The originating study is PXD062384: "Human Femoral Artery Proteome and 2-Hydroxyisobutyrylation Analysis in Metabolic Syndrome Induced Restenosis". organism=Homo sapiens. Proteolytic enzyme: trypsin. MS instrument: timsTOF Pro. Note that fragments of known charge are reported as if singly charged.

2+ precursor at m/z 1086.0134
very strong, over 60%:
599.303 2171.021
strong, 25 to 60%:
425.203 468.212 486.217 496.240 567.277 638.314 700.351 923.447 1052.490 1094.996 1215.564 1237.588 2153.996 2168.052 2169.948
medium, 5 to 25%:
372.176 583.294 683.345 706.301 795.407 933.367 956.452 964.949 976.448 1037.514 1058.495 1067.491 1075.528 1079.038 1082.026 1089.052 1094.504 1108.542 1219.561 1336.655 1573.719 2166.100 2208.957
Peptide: EIENLTQQYEEK[Formyl]AAAYDK, probability 90%
Theoretical neutral mass: 2170.0066 Da
Matched intensity: 53%
Order not shown by the fragments: E1-I2, Q7-Y9, E11-K12, Y16-K18
Fragment annotation: 2171.02 parent; 599.30 b_5; 425.20 y_3; 496.24 y_4; 567.28 y_5; 1052.49 y_9; 486.22 b_4; 638.31 y_6; 700.35 b_6; 468.21 b_4-H2O; 923.45 y_8; 964.95 y_16^2; 372.18 b_3